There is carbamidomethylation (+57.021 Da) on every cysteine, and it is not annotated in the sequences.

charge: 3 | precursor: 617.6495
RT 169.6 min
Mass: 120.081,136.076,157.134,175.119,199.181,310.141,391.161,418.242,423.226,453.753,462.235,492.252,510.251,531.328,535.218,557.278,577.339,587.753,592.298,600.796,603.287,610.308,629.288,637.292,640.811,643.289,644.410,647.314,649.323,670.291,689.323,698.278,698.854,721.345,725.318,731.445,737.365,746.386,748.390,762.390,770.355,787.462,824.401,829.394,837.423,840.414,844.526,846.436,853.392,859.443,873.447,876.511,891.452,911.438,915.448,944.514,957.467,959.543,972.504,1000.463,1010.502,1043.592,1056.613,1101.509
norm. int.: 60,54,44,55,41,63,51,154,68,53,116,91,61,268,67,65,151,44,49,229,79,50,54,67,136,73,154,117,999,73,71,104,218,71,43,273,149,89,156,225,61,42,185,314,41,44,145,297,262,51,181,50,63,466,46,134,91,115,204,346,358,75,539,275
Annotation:
- 175.119: y1 +R
- 418.242: y4 +TAA
- 531.328: y5 +I
- 644.410: y6 +L
- 731.445: y7 +S
- 844.526: y8 +L
- 959.543: y9 +D
- 1056.613: y10 +P
- 577.339: y11(2+) +P
- 535.218: b6
- 698.278: b7 +Y
- 310.141: internal-PPD
- 423.226: internal-PPDL
- 136.076: imm(Y)
Match: YAN(deam)GGAYPPDLSLITAAR
Conf.: strong, 90%
Molecular formula: C83H127N21O27
Theoretical neutral mass: 1849.9210 Da
Mass error: +3.0 ppm
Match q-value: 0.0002
Protein: Cytochrome C1, putative (BN1205_005450, A0A125YTU4)
Protein's organism: Toxoplasma gondii
Observed mass: 1849.927 Da
Residues the ladder does not order: Y1-A6, T15-A17

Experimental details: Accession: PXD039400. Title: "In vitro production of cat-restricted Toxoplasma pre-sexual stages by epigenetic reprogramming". The study covers Homo sapiens and Toxoplasma gondii RH. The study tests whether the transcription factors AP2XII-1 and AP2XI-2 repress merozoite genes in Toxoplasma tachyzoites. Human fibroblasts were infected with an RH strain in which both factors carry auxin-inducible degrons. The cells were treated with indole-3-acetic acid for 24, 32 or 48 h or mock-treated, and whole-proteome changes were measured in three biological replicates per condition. Sample details: strain: RH AP2XII-1 mAID / AP2XI-2 mAID; material: infected human foreskin fibroblast cells; genotype: AP2XII-1 and AP2XI-2 conditional double knockdown (auxin-inducible degron); treatment: indole-3-acetic acid (AP2 depletion); time: 48 h; medium: DMEM with 10% fetal bovine serum. Protease: trypsin. Spectra from Q Exactive HF.